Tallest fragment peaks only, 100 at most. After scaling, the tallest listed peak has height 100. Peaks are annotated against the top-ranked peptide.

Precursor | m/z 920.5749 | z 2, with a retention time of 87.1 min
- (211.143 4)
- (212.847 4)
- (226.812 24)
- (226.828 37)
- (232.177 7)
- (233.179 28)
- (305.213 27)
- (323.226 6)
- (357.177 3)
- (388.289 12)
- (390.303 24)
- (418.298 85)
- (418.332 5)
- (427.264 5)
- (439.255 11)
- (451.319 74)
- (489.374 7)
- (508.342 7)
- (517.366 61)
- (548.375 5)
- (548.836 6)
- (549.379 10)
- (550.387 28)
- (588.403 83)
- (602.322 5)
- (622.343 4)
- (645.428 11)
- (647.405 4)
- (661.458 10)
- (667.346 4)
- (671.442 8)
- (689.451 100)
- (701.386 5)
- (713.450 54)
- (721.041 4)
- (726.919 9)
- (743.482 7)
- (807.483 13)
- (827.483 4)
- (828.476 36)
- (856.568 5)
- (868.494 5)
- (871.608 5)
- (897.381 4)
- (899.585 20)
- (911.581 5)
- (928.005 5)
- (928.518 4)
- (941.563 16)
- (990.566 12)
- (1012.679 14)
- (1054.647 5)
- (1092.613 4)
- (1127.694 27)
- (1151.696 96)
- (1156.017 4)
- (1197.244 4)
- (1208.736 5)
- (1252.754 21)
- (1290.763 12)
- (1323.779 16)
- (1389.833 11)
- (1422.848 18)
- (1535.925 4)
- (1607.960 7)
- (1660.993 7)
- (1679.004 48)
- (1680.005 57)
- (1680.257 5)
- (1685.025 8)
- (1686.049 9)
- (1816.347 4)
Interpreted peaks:
* 211.143 = internal PL
* 305.213 = tag ion
* 390.303 = a1
* 418.298 = b1
* 439.255 = internal PLID
* 451.319 = y1
* 489.374 = a2
* 517.366 = b2
* 550.387 = y2
* 588.403 = b3
* 661.458 = a4
* 671.442 = b4-H2O
* 689.451 = b4
* 701.386 = internal PLIDYV
* 713.450 = y3
* 828.476 = y4
* 899.585 = b6
* 941.563 = y5
* 1012.679 = b7
* 1054.647 = y6
* 1127.694 = b8
* 1151.696 = y7
* 1252.754 = y8
* 1290.763 = b9
* 1323.779 = y9
* 1389.833 = b10
* 1422.848 = y10
Suggested sequence: [TMTpro]-LVATPLIDYVK[TMTpro] - very high
Monoisotopic mass: 1839.1367 Da
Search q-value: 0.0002
Protein: DUF4403 family protein (Bd2538, Q6MK73)
Residues: 417-427
Species: Bdellovibrio bacteriovorus
Precursor neutral mass: 1839.135 Da
Residues whose order the peaks leave open: none

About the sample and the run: Sampled organism(s): Bdellovibrio bacteriovorus HD100. The sample: strain: HD100 and K-12 MG1655; material: cell pellet; genotype: wild type; medium: Ca/HEPES buffer. The proteins underwent trypsin digestion. Measured on Orbitrap Fusion Lumos.